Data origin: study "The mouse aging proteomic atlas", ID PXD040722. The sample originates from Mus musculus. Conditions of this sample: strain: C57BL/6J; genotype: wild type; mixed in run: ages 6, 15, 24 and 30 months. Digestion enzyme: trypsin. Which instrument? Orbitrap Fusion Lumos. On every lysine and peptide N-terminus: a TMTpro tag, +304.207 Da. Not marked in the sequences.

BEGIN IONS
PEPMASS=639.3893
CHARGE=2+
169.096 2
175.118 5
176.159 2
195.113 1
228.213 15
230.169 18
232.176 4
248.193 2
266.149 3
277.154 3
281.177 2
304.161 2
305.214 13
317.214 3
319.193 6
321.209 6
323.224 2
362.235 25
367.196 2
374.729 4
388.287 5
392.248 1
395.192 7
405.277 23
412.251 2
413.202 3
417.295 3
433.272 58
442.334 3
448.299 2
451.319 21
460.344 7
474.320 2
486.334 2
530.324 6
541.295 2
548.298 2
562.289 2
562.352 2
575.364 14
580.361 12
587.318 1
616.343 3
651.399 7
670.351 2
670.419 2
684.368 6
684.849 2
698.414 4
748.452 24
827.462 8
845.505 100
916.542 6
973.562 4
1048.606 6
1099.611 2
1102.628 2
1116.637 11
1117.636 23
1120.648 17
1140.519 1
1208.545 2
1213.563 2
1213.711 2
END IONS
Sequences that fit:
1) GAPPAEK 99%
Modified residues: only the fixed ones | Precursor mass error: +0.3 ppm | Explained intensity: 61% | Cleavages seen: 6 of 6 | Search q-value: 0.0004 | Source protein: Guanine nucleotide-exchange factor SEC12 (Preb, Q9WUQ2) | Observed mass: 1276.764 Da | Order not fixed by the main ion series: none
Assignments:
ion	m/z
internal AP	169.10
internal PP	195.11
internal APP	266.15
whole tag	305.21
b1	362.24
y4++	374.73
internal PPAE	395.19
a2	405.28
b2	433.27
y1	451.32
b3	530.32
y2-H2O	562.35
y2	580.36
y3	651.40
a5	670.42
b5	698.41
y4	748.45
b6	827.46
y5	845.51
y6	916.54